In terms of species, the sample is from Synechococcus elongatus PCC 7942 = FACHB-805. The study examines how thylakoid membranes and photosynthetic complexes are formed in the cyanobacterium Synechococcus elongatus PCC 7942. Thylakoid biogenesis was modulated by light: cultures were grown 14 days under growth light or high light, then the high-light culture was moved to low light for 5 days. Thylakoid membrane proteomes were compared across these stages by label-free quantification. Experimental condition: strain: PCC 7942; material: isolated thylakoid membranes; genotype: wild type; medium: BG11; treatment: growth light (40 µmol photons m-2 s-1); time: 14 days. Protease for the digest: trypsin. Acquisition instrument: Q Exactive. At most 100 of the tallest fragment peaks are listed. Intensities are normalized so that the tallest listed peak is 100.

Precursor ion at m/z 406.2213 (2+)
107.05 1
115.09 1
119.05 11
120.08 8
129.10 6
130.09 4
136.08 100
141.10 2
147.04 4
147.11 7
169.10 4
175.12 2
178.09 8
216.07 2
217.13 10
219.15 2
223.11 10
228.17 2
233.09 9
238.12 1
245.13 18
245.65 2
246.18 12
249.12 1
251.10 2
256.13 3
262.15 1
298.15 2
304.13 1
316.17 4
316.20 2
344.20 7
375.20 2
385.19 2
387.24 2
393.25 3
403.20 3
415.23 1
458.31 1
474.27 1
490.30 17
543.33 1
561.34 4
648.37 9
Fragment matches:
y1 147.11
y2 246.18
y3 393.25
y4 490.30
y4++ 245.65
y5 561.34
y6 648.37
b2 251.10
y1-H2O 129.10
y1-NH3 130.09
y2-H2O 228.17
b2-H2O 233.09
b3-H2O 304.13
a2 223.11
internal-AP-CO 141.10
internal-AP 169.10
internal-PF-CO 217.13
internal-SAP-H2O 238.12
internal-PF 245.13
internal-SAP 256.13
internal-APF 316.17
internal-PFV 344.20
internal-SAPF 403.20
internal-APFV 415.23
immonium F 120.08
immonium Y 136.08
What it could be:
#1 YSAPFVK (prob. 0.99)
Modifications: none | Calculated mass: 810.4276 Da | Share of listed intensity explained: 85% | Bonds covered: 6 of 6 | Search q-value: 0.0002 | Protein match: Phycobiliprotein ApcE (apcE, P28035) | Species: Synechococcus sp.